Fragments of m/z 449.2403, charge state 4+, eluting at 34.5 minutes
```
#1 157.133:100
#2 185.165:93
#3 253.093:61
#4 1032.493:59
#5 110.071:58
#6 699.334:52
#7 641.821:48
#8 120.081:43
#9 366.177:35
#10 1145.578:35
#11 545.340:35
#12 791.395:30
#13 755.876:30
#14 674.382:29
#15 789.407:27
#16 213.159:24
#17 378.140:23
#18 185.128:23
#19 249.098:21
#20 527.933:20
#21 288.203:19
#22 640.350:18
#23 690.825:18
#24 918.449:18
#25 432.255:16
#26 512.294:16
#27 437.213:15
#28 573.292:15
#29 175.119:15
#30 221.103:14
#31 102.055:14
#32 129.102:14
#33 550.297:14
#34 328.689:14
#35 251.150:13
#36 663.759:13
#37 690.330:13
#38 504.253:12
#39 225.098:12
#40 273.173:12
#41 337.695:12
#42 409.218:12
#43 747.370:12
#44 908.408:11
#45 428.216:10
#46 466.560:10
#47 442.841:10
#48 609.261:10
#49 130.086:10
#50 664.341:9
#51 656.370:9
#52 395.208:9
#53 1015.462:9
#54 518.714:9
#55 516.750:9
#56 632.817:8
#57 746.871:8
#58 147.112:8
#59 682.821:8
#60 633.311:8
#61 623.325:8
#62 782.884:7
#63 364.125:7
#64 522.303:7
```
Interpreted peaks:
147.112 y(1)+
432.255 y(3)+
545.340 y(4)+
273.173 y(4)++
674.382 y(5)+
337.695 y(5)++
789.407 y(6)+
395.208 y(6)++
918.449 y(7)+
1032.493 y(8)+
516.750 y(8)++
1145.578 y(9)+
573.292 y(9)++
641.821 y(10)++
428.216 y(10)+++
699.334 y(11)++
466.560 y(11)+++
755.876 y(12)++
504.253 y(12)+++
791.395 y(13)++
527.933 y(13)+++
213.159 b(2)+
129.102 y(1)-H2O+
130.086 y(1)-NH3+
656.370 y(5)-H2O+
328.689 y(5)-H2O++
1015.462 y(8)-NH3+
632.817 y(10)-H2O++
633.311 y(10)-NH3++
690.330 y(11)-H2O++
690.825 y(11)-NH3++
746.871 y(12)-H2O++
747.370 y(12)-NH3++
782.884 y(13)-NH3++
185.165 a(2)+
157.133 int(LA-CO)
185.128 int(LA)
225.098 int(DH-CO)
251.150 int(HL)
253.093 int(DH)
366.177 int(IDH)
437.213 int(AIDH)
102.055 imm E
110.071 imm H
Suggested sequence: VLAIDHLNEDQ(deam)LREK
Estimated confidence: confident, 99%
Mods: deamidation on Q11
Mass error: +0.1 ppm
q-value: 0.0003
Protein's organism: Homo sapiens
Measured neutral mass: 1792.932 Da
Order taken from the database: V1-L2, R13-E14

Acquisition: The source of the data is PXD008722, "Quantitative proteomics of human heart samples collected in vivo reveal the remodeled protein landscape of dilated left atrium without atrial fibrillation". Material from Homo sapiens was analysed. Experimental condition: material: right atrium biopsy; clinical group: mitral valve regurgitation; fraction: 12. Proteolytic enzyme: trypsin. Instrument = Q Exactive; fragmentation = HCD.